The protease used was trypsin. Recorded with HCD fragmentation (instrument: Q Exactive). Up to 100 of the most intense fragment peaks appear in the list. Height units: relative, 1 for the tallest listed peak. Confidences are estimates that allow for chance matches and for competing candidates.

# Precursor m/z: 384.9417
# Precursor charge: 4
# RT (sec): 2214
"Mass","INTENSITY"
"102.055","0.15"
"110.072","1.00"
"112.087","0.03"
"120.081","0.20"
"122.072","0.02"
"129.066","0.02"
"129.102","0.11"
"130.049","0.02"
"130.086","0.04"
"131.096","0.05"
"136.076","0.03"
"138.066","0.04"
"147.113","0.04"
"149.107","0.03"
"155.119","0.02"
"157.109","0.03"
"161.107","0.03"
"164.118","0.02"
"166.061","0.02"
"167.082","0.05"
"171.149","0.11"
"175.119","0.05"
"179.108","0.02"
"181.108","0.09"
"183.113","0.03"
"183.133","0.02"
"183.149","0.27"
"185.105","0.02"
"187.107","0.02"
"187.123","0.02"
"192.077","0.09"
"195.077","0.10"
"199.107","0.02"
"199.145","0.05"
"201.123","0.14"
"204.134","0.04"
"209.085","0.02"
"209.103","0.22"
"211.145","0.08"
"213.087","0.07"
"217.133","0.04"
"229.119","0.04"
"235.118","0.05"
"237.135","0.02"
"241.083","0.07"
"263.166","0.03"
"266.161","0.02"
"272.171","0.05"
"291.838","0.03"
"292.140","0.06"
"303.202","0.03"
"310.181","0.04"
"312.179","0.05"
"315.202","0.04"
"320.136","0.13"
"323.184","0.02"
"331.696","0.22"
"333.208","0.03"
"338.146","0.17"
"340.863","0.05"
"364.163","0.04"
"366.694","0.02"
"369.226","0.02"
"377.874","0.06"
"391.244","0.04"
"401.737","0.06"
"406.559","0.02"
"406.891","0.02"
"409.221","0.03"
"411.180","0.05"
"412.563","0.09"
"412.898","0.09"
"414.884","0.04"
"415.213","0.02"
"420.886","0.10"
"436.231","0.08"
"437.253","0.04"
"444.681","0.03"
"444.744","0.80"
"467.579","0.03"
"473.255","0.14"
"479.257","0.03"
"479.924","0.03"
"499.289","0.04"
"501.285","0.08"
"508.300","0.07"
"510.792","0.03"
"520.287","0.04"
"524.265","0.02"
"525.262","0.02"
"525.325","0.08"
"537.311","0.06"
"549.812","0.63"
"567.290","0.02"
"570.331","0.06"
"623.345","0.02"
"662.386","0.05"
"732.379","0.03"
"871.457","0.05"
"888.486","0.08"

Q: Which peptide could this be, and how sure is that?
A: EEEEFAHKPHVGK
Reliability: firm

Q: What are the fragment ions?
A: 147.11: y1+, 204.13: y2+, 303.20: y3+, 537.31: y5+, 333.21: y6++, 401.74: y7++, 437.25: y8++, 291.84: y8+++, 510.79: y9++, 340.86: y9+++, 129.10: y1-H2O+, 130.09: y1-NH3+, 187.11: y2-NH3+, 520.29: y5-NH3+, 241.08: b2-H2O+, 102.06: a1+, 110.07: imm. H, 120.08: imm. F

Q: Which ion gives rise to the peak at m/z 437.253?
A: m/z 437.253, ion y8++, the last 8 residues (AHKPHVGK), charge 2+.

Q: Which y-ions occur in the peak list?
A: y1, y2, y3, y5, y6, y7, y8 and y9.